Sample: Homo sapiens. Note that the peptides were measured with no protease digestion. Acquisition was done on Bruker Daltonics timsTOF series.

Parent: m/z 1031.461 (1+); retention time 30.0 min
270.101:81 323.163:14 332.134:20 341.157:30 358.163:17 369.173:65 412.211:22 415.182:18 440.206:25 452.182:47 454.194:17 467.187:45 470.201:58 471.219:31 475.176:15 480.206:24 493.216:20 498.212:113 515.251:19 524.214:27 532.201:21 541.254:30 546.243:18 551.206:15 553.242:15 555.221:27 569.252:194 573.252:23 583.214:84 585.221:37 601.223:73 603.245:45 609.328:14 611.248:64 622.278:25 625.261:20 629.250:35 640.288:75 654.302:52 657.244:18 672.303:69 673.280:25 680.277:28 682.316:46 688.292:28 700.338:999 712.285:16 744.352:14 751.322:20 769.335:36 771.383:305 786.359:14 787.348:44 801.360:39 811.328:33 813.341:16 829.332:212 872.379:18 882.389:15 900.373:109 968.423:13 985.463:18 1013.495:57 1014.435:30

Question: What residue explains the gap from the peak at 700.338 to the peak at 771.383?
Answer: Gap 71.045: alanine (A), residue mass 71.037.

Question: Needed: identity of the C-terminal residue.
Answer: Leucine or isoleucine (L/I).

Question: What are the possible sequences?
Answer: MEAPGDVEAL
Match confidence: very high, 99%

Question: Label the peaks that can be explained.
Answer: 700.338: y7, 771.383: y8, 601.223: b6, 829.332: b8, 900.373: b9, 583.214: b6-H2O, 811.328: b8-H2O, 872.379: a9, 1014.435: p-NH3, 369.173: int PGDV, 415.182: int DVEA, 498.212: int PGDVE, 569.252: int PGDVEA

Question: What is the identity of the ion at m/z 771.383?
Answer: m/z 771.383 is identified as y8, representing the last 8 residues (APGDVEAL), charge 1+.

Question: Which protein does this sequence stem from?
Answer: Adhesion G protein-coupled receptor E5 (ADGRE5, P48960), residues 309 to 318.

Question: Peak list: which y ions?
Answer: y7 and y8.

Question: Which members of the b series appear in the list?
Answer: b6, b8 and b9.